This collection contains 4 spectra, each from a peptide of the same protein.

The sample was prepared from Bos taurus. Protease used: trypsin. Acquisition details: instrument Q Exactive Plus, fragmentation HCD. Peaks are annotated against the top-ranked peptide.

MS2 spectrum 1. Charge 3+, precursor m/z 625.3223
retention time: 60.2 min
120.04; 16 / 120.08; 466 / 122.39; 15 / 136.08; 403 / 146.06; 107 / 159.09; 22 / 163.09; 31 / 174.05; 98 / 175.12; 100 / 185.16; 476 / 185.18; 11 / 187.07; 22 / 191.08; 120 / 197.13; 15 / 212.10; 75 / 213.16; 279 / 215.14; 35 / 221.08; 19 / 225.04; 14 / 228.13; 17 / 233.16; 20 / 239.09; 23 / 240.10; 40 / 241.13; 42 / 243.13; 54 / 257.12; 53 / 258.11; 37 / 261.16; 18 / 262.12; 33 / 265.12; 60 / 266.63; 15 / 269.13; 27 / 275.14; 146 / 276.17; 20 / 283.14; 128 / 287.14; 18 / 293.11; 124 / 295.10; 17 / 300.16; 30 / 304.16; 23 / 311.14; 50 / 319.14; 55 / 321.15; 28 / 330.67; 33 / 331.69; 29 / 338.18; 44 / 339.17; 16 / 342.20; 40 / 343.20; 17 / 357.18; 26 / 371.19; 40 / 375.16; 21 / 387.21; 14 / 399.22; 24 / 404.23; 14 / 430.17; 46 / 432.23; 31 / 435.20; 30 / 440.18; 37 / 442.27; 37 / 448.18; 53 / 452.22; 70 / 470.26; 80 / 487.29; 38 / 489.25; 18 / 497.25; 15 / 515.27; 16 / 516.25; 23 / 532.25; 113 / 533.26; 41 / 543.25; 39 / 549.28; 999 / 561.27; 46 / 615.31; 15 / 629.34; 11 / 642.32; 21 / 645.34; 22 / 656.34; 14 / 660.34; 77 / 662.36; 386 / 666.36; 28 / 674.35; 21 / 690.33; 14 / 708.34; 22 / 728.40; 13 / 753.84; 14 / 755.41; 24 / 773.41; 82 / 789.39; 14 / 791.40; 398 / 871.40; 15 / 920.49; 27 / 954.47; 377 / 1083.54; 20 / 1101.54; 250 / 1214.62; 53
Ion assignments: y1 +R 175.12 | y2 +Y 338.18 | y3 +N 452.22 | y4 +P 549.28 | y4++ 275.14 | y5 +L 662.36 | y5++ 331.69 | y6 +E 791.40 | y7 +Y 954.47 | y8 +F 1101.54 | y9 +I 1214.62 | b2 +VL 213.16 | b3 +E 342.20 | b4 +G 399.22 | b5 +A 470.26 | b6 +W[Trp->Kynurenin] 660.34 | b7 +I 773.41 | b8 +F 920.49 | y2-NH3 321.15 | y3-NH3 435.20 | y4-NH3 532.25 | y4-NH3++ 266.63 | y5-NH3 645.34 | b6-H2O 642.32 | b7-H2O 755.41 | a2 185.16 | a5 442.27 | EG internal 187.07 | PN internal 212.10 | LE-CO internal 215.14 | IF-CO internal 233.16 | EGA-H2O internal 240.10 | LE internal 243.13 | EGA internal 258.11 | IF internal 261.16 | AW[Trp->Kynurenin] internal 262.12 | YE-CO internal 265.12 | W[Trp->Kynurenin]I-CO internal 276.17 | FY-CO internal 283.14 | YE internal 293.11 | LEG internal 300.16 | W[Trp->Kynurenin]I internal 304.16 | FY internal 311.14 | GAW[Trp->Kynurenin] internal 319.14 | LEGA internal 371.19 | PNY internal 375.16 | GAW[Trp->Kynurenin]I internal 432.23 | FYE internal 440.18 | EGAW[Trp->Kynurenin] internal 448.18 | imm F 120.08 | imm Y 136.08 | imm W 159.09
Rank 1: VLEGAW[Trp->Kynurenin]IFYELPNYR
Certainty: 90%

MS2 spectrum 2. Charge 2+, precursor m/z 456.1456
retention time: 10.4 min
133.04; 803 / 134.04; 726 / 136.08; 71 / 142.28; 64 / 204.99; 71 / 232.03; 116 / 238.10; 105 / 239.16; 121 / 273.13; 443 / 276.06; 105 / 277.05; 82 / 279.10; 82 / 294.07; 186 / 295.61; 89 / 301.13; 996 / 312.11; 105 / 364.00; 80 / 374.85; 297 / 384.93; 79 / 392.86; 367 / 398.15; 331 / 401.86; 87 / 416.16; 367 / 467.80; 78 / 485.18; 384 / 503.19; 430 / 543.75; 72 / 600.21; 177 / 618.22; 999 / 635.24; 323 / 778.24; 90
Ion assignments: y1 +D 134.04 | y2 +C[Carbamidomethyl] 294.07 | b2 +HY 301.13 | b3 +D 416.16 | b4 +S 503.19 | b5 +D 618.22 | b6 +C[Carbamidomethyl] 778.24 | y2-H2O 276.06 | b3-H2O 398.15 | b4-H2O 485.18 | b5-H2O 600.21 | a2 273.13 | YD internal 279.10 | imm C(cam) 133.04 | imm Y 136.08
Rank 1: HYDSDC[Carbamidomethyl]D
Certainty: 98%

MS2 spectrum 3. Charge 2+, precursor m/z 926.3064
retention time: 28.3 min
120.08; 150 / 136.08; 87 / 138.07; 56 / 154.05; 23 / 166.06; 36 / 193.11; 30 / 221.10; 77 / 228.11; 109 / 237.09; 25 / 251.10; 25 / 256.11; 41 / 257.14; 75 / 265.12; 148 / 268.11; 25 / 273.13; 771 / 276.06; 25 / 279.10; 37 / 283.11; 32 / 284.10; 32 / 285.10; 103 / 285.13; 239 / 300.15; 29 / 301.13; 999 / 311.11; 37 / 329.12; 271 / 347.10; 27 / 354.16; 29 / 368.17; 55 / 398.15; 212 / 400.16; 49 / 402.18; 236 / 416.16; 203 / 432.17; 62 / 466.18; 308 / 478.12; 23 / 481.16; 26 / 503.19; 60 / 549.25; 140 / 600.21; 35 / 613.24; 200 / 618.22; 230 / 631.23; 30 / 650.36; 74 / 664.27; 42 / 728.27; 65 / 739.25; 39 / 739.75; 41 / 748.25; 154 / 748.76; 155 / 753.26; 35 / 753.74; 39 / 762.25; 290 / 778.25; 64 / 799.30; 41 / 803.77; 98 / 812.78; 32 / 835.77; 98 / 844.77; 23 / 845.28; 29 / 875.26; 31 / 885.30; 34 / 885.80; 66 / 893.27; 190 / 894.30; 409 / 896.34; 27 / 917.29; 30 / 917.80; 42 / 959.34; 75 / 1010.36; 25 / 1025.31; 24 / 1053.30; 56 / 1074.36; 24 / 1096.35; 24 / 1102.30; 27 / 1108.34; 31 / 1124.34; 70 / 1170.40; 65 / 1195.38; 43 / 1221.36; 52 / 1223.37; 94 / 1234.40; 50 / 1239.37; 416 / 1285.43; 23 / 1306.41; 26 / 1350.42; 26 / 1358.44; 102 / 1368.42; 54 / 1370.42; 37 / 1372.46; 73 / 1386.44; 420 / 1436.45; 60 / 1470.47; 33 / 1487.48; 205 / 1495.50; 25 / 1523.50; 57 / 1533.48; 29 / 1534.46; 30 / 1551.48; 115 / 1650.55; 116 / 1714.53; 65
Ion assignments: y2 +M[Oxidation]Y 329.12 | y3 +H 466.18 | y4 +F 613.24 | y5 +D 728.27 | y6 +A 799.30 | y7 +C[Carbamidomethyl] 959.34 | y8 +D 1074.36 | y9 +C[Carbamidomethyl] 1234.40 | y11 +SD 1436.45 | y12 +D 1551.48 | y13 +Y 1714.53 | b2 +HY 301.13 | b3 +D 416.16 | b4 +S 503.19 | b5 +D 618.22 | b6 +C[Carbamidomethyl] 778.25 | b7 +D 893.27 | b8 +C[Carbamidomethyl] 1053.30 | b9 +A 1124.34 | b10 +D 1239.37 | b11 +F 1386.44 | b12 +H 1523.50 | b12++ 762.25 | b13++ +M[Oxidation] 835.77 | y2-CH4SO 265.12 | y2-H2O 311.11 | y3-CH4SO 402.18 | y4-CH4SO 549.25 | y5-CH4SO 664.27 | y8-CH4SO 1010.36 | y9-CH4SO 1170.40 | y10-CH4SO 1285.43 | y11-CH4SO 1372.46 | y12-CH4SO 1487.48 | y12-H2O 1533.48 | y13-CH4SO 1650.55 | b3-H2O 398.15 | b5-H2O 600.21 | b7-H2O 875.26 | b10-H2O 1221.36 | b11-H2O 1368.42 | a2 273.13 | a8 1025.31 | a9 1096.35 | a11 1358.44 | a12 1495.50 | prec-CH4SO++ 894.30 | prec-H2O++ 917.29 | prec-NH3++ 917.80 | YD-CO internal 251.10 | FH-CO internal 257.14 | DC[Carbamidomethyl] internal 276.06 | YD internal 279.10 | HM[Oxidation] internal 285.10 | FH internal 285.13 | DC[Carbamidomethyl]A internal 347.10 | DFH internal 400.16 | FHM[Oxidation] internal 432.17 | DSDC[Carbamidomethyl] internal 478.12 | YDSD internal 481.16 | imm F 120.08 | imm Y 136.08
Rank 1: HYDSDC[Carbamidomethyl]DC[Carbamidomethyl]ADFHM[Oxidation]Y
Certainty: 99%

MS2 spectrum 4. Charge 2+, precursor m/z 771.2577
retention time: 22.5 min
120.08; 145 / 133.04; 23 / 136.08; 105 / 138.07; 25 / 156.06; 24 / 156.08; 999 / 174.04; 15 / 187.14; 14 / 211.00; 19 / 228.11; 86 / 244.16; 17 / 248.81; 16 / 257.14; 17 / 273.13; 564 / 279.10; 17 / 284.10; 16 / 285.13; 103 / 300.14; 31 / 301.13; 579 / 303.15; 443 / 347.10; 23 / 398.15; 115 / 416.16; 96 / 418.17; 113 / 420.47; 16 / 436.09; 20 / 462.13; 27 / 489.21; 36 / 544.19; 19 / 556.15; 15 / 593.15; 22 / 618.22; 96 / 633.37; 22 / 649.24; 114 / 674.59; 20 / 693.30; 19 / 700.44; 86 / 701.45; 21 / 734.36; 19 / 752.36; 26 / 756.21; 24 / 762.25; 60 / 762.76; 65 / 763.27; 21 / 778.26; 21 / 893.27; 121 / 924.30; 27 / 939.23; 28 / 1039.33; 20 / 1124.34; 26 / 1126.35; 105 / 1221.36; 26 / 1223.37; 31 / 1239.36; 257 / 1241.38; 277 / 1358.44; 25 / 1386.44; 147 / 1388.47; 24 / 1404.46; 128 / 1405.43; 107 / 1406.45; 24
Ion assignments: y1 +H 156.08 | y2 +F 303.15 | y3 +D 418.17 | y4 +A 489.21 | y5 +C[Carbamidomethyl] 649.24 | y7 +C[Carbamidomethyl]D 924.30 | y8 +D 1039.33 | y9 +S 1126.35 | y10 +D 1241.38 | y11 +Y 1404.46 | b2 +HY 301.13 | b3 +D 416.16 | b5 +SD 618.22 | b7 +C[Carbamidomethyl]D 893.27 | b9 +C[Carbamidomethyl]A 1124.34 | b10 +D 1239.36 | b11 +F 1386.44 | y1-H2O 138.07 | y2-H2O 285.13 | y10-H2O 1223.37 | b3-H2O 398.15 | b10-H2O 1221.36 | a2 273.13 | a11 1358.44 | prec-H2O++ 762.25 | YD internal 279.10 | DC[Carbamidomethyl]A internal 347.10 | C[Carbamidomethyl]DC[Carbamidomethyl] internal 436.09 | DC[Carbamidomethyl]AD internal 462.13 | imm F 120.08 | imm C(cam) 133.04 | imm Y 136.08 | prec-H2O++ isotope 762.76
Rank 1: HYDSDC[Carbamidomethyl]DC[Carbamidomethyl]ADFH
Certainty: 99%

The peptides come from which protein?
Gamma-crystallin S (CRYGS, P06504).

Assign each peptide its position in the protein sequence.
HYDSDCD (20-26), HYDSDCDCADFH (20-31), HYDSDCDCADFHMY (20-33), VLEGAWIFYELPNYR (132-146).

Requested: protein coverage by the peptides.
Covered: 29 of 178 residues = 16%.